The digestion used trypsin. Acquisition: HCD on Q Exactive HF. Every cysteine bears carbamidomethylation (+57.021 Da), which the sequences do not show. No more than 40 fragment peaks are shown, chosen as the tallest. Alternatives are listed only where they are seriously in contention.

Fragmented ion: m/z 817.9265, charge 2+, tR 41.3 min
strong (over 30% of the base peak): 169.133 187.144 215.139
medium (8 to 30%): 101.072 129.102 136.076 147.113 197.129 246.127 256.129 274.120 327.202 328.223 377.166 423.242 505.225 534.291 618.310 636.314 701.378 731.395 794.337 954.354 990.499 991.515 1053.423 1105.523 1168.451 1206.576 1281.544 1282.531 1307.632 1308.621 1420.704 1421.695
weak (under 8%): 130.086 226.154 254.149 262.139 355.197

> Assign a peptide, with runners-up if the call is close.
TLITTDGTTLLGADDK (high, 99%)

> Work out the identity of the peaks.
147.113	y(1)
262.139	y(2)
377.166	y(3)
505.225	y(5)
618.310	y(6)
731.395	y(7)
990.499	y(10)
1105.523	y(11)
1206.576	y(12)
1307.632	y(13)
1420.704	y(14)
215.139	b(2)
328.223	b(3)
129.102	y(1)-H2O
130.086	y(1)-NH3
197.129	b(2)-H2O
187.144	a(2)

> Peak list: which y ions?
y1, y2, y3, y5, y6, y7, y10, y11, y12, y13 and y14.

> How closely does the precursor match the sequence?
The theoretical value, m/z 817.9278, yields a relative error of -1.6 ppm.

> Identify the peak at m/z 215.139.
The signal at m/z 215.139 is annotated b(2): the first 2 residues (TL), charge 1+.